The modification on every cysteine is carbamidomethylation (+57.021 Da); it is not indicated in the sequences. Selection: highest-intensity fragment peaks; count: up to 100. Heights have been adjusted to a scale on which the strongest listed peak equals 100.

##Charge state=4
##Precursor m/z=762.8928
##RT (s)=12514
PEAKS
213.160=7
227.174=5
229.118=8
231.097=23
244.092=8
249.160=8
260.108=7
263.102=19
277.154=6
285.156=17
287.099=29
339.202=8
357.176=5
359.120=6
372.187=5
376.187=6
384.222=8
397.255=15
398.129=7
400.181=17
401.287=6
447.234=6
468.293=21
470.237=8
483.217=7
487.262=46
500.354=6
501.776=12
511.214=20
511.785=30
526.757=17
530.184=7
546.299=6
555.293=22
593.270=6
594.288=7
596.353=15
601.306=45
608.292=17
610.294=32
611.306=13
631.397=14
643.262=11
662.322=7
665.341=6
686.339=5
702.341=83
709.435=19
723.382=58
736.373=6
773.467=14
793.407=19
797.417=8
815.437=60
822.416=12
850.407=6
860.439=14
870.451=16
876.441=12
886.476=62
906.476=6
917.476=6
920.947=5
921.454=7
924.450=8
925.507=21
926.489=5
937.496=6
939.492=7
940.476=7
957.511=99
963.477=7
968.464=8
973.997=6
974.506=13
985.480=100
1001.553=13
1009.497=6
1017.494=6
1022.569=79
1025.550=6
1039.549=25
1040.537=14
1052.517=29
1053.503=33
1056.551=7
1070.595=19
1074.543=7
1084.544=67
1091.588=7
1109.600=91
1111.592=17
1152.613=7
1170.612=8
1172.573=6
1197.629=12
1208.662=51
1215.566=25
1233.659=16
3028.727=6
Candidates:
  KGNFYIFDVLDQDGNIVSPSEIQAHLK as its M+1 isotope (likely, 80%)
Fragment annotation: [(985.48, "b8"), (1109.60, "y10"), (1022.57, "y9"), (1084.54, "b9"), (723.38, "b6"), (1208.66, "y11"), (1053.50, "b19-NH3++"), (610.29, "b5"), (511.79, "y9++"), (287.10, "internal DGN"), (555.29, "y10++"), (925.51, "y8"), (468.29, "y4"), (709.44, "y6"), (285.16, "internal GNI"), (400.18, "internal DGNI"), (870.45, "b7"), (596.35, "y5"), (397.26, "y3"), (974.51, "y18-NH3++ isotope"), (1197.63, "b10"), (384.22, "internal GNIV"), (1056.55, "a9"), (1091.59, "y10-H2O"), (359.12, "internal DQD"), (376.19, "internal IFD"), (546.30, "y10-H2O++"), (974.00, "y18-NH3++"), (593.27, "b5-NH3"), (447.23, "b4"), (357.18, "internal LDQ")]

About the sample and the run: The biological material was derived from Homo sapiens. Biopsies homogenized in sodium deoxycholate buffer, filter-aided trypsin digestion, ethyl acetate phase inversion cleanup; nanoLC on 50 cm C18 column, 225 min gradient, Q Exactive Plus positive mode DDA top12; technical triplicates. Recorded for this sample: material: colon mucosa biopsy; clinical group: rheumatoid arthritis, gastrointestinal healthy; method: label-free LC-MS/MS, Q Exactive Plus, positive DDA. Protease for the digest: trypsin. Fragmented using HCD.